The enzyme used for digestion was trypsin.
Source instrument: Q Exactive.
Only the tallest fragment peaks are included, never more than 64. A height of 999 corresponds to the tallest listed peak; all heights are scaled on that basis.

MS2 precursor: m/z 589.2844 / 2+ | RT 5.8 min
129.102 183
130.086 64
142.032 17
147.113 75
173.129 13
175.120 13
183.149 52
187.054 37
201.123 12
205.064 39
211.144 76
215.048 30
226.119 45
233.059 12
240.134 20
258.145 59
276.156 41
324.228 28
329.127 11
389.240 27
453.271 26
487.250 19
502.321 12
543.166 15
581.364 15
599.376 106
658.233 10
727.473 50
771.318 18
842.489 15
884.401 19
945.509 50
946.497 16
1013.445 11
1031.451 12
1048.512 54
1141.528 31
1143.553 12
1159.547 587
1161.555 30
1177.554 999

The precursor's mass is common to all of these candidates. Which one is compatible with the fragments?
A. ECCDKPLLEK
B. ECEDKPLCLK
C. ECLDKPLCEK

A

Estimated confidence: firm
Annotation: 1177.554 p; 129.102 y1-H2O; 599.376 y5; 147.113 y1; 130.086 y1-NH3; 258.145 y2-H2O; 1048.512 y9; 945.509 y8; 727.473 y6; 276.156 y2; 205.064 a2; 215.048 b2-H2O; 324.228 internal-PLL; 389.240 y3; 453.271 internal-PLLE; 884.401 b8-H2O; 771.318 b7-H2O; 581.364 y5-H2O; 842.489 y7; 233.059 b2; 1031.451 b9; 502.321 y4; 1013.445 b9-H2O; 658.233 b6-H2O